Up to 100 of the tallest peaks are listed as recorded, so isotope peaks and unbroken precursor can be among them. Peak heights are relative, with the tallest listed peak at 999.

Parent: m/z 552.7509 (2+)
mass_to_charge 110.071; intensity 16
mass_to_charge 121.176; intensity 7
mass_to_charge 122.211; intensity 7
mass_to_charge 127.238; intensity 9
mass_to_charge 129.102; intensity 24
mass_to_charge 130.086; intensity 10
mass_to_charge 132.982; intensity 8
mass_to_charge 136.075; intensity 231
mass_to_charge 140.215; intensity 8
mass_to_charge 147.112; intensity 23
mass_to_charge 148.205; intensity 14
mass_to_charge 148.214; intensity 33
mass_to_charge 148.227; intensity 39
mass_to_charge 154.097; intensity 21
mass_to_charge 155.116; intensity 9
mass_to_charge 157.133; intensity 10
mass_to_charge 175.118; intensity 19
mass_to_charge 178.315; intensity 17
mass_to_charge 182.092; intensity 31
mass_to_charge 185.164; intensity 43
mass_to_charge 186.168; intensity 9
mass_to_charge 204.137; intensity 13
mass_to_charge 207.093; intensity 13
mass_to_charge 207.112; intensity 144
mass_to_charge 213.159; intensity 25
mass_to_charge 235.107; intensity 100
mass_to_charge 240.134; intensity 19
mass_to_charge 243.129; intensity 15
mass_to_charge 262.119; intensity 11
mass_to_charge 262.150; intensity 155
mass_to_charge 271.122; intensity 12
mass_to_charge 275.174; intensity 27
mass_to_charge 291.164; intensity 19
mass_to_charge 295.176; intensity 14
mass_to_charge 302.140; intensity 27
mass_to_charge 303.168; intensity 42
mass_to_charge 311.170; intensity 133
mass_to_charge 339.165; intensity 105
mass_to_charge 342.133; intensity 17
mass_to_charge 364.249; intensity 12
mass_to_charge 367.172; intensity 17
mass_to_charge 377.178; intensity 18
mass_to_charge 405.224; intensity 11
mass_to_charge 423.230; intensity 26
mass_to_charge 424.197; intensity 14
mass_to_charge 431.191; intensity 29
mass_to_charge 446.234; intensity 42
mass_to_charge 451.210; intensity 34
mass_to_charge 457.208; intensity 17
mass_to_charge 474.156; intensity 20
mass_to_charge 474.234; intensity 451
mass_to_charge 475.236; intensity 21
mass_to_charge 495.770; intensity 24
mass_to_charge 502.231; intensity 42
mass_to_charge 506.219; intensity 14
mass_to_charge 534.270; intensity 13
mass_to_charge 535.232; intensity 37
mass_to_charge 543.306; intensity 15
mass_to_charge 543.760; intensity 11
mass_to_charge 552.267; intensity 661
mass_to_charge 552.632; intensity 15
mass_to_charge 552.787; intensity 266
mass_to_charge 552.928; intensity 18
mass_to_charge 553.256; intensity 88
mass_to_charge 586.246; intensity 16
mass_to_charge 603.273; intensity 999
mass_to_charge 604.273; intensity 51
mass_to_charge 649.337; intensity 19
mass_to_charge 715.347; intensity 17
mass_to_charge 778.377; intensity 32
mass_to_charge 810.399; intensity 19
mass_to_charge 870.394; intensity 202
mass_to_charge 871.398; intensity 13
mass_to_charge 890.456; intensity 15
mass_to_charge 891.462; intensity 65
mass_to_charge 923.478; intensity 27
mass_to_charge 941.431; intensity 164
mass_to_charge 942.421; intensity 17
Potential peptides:
1) YAN[-17.0265]GIPEDSR [leaning, 70%]
2) something else [doubtful, 30%]
Fragment assignments: 175.118 = y1 | 262.150 = y2 | 377.178 = y3 | 506.219 = y4 | 603.273 = y5 | 302.140 = y5^2 | 870.394 = y8 | 941.431 = y9 | 235.107 = b2 | 502.231 = b5 | 586.246 = y5-NH3 | 207.112 = a2 | 474.234 = a5 | 339.165 = internal AN[-17.0265]GI | 136.075 = Imm-Y | 475.236 = a5 iso1 | 604.273 = y5 iso1 | 871.398 = y8 iso1

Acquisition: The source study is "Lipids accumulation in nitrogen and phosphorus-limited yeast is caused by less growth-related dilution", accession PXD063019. The study's record names Yarrowia lipolytica and Rhodotorula toruloides. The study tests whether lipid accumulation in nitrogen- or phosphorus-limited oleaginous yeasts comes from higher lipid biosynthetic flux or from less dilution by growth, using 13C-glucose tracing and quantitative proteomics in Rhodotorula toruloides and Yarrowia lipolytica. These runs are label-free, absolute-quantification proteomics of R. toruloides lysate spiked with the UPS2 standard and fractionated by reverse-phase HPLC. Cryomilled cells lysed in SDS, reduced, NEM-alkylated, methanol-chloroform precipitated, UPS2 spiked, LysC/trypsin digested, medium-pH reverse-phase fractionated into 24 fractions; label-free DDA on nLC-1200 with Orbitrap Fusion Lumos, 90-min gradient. Experimental condition: strain: IFO0880; material: cells; method: label-free data-dependent acquisition, Orbitrap Fusion Lumos. The protein sample was treated with trypsin for digestion. The data were collected using HCD fragmentation.